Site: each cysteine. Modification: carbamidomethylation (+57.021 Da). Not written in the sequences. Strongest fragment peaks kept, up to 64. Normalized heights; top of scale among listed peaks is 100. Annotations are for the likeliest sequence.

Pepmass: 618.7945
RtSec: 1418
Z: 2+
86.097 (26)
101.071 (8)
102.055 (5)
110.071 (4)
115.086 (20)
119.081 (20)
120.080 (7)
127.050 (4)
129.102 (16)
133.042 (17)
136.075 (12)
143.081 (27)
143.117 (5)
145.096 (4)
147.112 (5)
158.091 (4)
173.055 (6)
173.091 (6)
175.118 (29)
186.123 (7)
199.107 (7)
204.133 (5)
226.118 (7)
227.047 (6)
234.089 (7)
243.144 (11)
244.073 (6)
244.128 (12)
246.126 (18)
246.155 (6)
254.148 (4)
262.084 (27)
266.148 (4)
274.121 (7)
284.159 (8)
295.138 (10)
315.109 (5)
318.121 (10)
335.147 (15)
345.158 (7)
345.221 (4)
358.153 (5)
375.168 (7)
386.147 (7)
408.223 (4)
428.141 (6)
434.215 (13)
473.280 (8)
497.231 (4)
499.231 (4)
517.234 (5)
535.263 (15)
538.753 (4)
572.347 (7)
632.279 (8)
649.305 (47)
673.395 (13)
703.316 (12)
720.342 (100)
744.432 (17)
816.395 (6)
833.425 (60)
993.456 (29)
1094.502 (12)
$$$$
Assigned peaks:
175.118 y1 +R
335.147 y2 +C
434.215 y3 +V
535.263 y4 +T
649.305 y5 +N
720.342 y6 +A
833.425 y7 +L
993.456 y8 +C
497.231 y8^2
1094.502 y9 +T
143.081 b2 +AA
244.128 b3 +T
158.091 y1-17
318.121 y2-17
632.279 y5-17
703.316 y6-17
816.395 y7-17
538.753 y9-18^2
226.118 b3-18
386.147 b4-18
499.231 b5-18
115.086 a2
145.096 int. AT-28
173.091 int. AT
234.089 int. TC-28
244.073 int. TC-18
246.126 int. CL-28
262.084 int. TC
274.121 int. CL
345.158 int. CLA
375.168 int. TCL
86.097 immonium L/I
133.042 immonium C(cam)
Top candidate: AATCLANTVCR
Est. probability: 99%
Chemical formula: C48H85N17O17S2
Precursor mass error: -0.5 ppm
Explained intensity: 71%
Cleavages seen: 9 of 10
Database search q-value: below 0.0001
Protein: cGMP-dependent protein kinase (PHATRDRAFT_3120, B7FQ87)
Protein positions: 93-103
Organism: Phaeodactylum tricornutum
Precursor neutral mass: 1235.574 Da

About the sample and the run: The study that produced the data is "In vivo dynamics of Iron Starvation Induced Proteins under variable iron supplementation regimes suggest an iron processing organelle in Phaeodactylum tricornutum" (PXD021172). The sample was prepared from Phaeodactylum tricornutum. For digestion, trypsin was used. Spectra from Q Exactive Plus.